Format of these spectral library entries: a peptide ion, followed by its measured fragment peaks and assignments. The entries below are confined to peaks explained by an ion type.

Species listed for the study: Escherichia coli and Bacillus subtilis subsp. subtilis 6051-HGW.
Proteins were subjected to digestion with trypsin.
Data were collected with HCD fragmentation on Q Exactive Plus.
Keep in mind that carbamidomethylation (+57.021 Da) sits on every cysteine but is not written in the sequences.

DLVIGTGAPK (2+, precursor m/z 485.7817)
70.066:204 <immonium P>,72.081:1036 <immonium V>,84.081:997 <immonium K-NH3>,86.097:10000 <immonium L/I>,
129.102:2140 <y1-H2O>,130.086:690 <y1-NH3>,147.113:1724 <y1>,201.123:1348 <a2>,
226.155:132 <y2-H2O>,229.118:988 <b2>,244.165:484 <y2>,328.187:352 <b3>,
530.293:566 <y6>,643.376:737 <y7>,742.445:144 <y8>
ID confidence: near certain

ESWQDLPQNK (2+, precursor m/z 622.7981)
86.097:5728 <immonium L/I>,101.071:805 <immonium Q>,102.055:1322 <a1>,129.102:1290 <y1-H2O>,
130.086:1003 <y1-NH3>,147.113:2082 <y1>,159.092:8998 <immonium W>,261.155:2397 <y2>,
340.159:988 <internal PQN>,372.183:768 <y3-NH3>,385.150:1327 <b3-H2O>,430.171:1135 <internal WQD>,
469.240:1128 <y4-NH3>,486.267:10000 <y4>,513.209:715 <b4-H2O>,514.760:673 <y8++>,
599.352:2433 <y5>,628.237:2003 <b5-H2O>,714.379:4423 <y6>,825.411:2125 <y7-NH3>,
842.435:2334 <y7>
ID confidence: near certain